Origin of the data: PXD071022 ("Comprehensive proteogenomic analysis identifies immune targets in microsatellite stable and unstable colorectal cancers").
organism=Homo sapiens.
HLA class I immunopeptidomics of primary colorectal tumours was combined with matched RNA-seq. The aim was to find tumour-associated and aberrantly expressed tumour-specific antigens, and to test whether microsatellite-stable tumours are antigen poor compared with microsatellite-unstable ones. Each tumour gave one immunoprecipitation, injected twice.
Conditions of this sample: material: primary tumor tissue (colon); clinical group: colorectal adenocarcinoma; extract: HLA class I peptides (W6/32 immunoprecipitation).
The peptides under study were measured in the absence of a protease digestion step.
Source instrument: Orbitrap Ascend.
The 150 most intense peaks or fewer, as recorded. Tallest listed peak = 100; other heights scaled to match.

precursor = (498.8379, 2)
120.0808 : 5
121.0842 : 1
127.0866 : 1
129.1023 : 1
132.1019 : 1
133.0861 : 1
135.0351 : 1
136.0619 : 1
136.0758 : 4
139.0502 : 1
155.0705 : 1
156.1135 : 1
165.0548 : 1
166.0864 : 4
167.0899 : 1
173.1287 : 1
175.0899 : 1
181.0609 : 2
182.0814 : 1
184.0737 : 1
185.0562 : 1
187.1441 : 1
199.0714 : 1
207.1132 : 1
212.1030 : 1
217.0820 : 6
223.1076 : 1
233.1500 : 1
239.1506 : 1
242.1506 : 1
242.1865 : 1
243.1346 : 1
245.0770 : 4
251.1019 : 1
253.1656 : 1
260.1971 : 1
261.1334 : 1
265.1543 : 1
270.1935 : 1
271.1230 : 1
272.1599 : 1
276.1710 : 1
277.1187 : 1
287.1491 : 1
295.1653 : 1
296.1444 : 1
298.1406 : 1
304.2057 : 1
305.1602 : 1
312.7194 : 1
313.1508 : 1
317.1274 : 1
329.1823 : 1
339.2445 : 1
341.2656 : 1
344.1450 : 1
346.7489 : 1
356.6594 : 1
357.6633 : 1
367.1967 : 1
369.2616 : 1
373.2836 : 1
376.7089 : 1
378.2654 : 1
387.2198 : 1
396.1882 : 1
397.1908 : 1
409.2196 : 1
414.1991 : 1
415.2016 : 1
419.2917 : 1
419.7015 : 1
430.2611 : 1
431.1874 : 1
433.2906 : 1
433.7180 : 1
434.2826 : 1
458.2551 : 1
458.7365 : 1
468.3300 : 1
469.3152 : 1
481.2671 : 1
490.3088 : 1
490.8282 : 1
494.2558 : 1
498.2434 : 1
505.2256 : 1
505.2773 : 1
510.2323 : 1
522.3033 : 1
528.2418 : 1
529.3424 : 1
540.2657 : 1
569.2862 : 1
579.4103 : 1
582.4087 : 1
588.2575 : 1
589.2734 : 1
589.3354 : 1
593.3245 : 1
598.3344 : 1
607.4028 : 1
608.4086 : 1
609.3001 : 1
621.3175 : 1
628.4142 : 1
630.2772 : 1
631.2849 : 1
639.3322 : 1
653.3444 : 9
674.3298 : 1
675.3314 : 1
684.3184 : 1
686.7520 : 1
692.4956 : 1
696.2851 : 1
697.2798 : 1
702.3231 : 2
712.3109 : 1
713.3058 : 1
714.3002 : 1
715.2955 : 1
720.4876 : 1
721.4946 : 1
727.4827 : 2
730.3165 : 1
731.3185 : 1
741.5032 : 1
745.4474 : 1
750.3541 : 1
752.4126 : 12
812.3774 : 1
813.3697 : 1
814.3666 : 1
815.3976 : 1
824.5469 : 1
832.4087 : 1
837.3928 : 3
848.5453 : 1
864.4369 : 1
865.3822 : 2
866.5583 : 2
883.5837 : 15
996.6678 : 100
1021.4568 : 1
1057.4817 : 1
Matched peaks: {"132.1019": "y1", "529.3424": "y4", "628.4142": "y5", "727.4827": "y6", "883.5837": "y7", "270.1935": "b2", "369.2616": "b3", "468.3300": "b4", "312.7194": "b5++", "433.2906": "b7++", "242.1506": "y2-H2O", "243.1346": "y2-NH3", "866.5583": "y7-NH3", "253.1656": "b2-NH3", "607.4028": "b5-NH3", "304.2057": "b5-NH3++", "720.4876": "b6-NH3", "848.5453": "b7-NH3", "341.2656": "a3", "996.6678": "precursor", "608.4086": "b5-NH3 isotope", "721.4946": "b6-NH3 isotope"}
Top candidate: IRVVRLQL, good
Chemical formula: C45H85N15O10; Explained intensity: 58%; Protein: Plectin (PLEC, Q15149); Position in protein: 1591-1598; Order not shown by the fragments: L6-Q7